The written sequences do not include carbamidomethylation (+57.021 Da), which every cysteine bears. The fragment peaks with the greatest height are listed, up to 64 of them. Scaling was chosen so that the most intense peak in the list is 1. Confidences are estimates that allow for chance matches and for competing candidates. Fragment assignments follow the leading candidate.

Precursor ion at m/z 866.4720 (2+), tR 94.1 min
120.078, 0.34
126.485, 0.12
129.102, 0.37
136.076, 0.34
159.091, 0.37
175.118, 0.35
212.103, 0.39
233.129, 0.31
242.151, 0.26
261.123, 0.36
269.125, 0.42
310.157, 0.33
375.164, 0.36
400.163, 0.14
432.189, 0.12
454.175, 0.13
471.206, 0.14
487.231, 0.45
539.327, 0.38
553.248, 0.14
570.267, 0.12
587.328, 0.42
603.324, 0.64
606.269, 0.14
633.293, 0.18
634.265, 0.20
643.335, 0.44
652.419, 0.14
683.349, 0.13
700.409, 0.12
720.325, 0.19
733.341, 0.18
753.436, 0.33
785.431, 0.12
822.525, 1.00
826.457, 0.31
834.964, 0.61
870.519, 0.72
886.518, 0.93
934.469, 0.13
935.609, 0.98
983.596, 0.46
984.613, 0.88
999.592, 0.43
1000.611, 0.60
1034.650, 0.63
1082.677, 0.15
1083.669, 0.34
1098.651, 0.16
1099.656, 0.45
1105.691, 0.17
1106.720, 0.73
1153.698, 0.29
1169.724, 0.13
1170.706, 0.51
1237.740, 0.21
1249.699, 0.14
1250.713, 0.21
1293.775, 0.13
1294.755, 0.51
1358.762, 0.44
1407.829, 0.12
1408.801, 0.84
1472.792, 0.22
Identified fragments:
imm Y: 136.076
y(1): 175.118
a(2): 233.129
b(2): 261.123
b(3): 375.164
b(4): 432.189
y(5)-CH4SO: 539.327
y(5): 603.324
a(6): 606.269
b(6): 634.265
b(7): 733.341
y(8): 886.518
y(9): 999.592
y(10): 1098.651
y(11): 1169.724
y(13)-CH4SO: 1293.775
Best match: YPNGMAVLGLLPLAM[Oxidation]R - 65%; or YPNGM[Oxidation]AVLGLLPLAMR - 30%
Protein: Sulfate adenylyltransferase (MET3, A0A8S8ZFK8)

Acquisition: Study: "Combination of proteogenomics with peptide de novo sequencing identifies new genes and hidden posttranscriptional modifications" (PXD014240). The sample derives from Sordaria macrospora. The sample: strain: R19027 (wild type); genotype: wild type; genome: PRJNA391581; material: mycelium; time: 7 days; medium: BMM liquid medium; method: trypsin digestion, pH 8. Cleavage enzyme: trypsin.